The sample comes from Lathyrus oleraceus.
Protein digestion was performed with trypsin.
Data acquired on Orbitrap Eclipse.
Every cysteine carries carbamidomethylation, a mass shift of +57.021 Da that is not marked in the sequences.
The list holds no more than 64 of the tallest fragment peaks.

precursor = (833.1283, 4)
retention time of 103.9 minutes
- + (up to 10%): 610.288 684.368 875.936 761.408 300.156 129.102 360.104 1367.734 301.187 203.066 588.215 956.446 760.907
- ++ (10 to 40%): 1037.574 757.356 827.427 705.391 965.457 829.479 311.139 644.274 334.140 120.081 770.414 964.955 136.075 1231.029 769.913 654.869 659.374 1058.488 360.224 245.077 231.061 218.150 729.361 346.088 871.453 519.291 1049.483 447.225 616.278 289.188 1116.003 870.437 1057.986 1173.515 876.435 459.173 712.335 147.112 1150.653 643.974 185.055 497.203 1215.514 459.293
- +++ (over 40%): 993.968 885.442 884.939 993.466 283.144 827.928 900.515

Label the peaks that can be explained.
147.112 y1 +K
218.150 y2 +A
289.188 y3 +A
360.224 y4 +A
459.293 y5 +V
659.374 y7 +AE
829.479 y9 +GI
900.515 y10 +A
1037.574 y11 +H
519.291 y11²⁺
1150.653 y12 +L
654.869 y14²⁺ +SA
705.391 y15²⁺ +T
769.913 y16²⁺ +E
827.427 y17²⁺ +D
884.939 y18²⁺ +D
964.955 y19²⁺ +C
993.466 y20²⁺ +G
1057.986 y21²⁺ +E
311.139 b2 +FY
644.274 b5 +FGE
757.356 b6 +I
870.437 b7 +L
1215.514 b10 +DDD
129.102 y1-H2O
760.907 y16-H2O²⁺
875.936 y18-H2O²⁺
876.435 y18-NH3²⁺
956.446 y19-NH3²⁺
1049.483 y21-NH3²⁺
283.144 a2
616.278 a5
729.361 a6
203.066 internal DD-CO
231.061 internal DD
245.077 internal DE
300.156 internal GEI
334.140 internal FGE
346.088 internal DDD
360.104 internal DDE
447.225 internal FGEI
459.173 internal LDDD
497.203 internal YFGE
120.081 immonium F
136.075 immonium Y
761.408 y16-H2O²⁺ M+1
770.414 y16²⁺ M+1
827.928 y17²⁺ M+1
885.442 y18²⁺ M+1
965.457 y19²⁺ M+1
993.968 y20²⁺ M+1
1058.488 y21²⁺ M+1

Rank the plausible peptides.
FYFGEILDDDEGCDDETSALHAGIAEVAAAK
Confidence in the match: 99%

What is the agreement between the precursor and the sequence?
That is an error of +3.7 ppm, since the calculated m/z is 833.1252.

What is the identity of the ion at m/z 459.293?
mz=459.293; ion=y5; description=the last 5 residues (VAAAK), charge 1+

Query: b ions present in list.
b2, b5, b6, b7 and b10.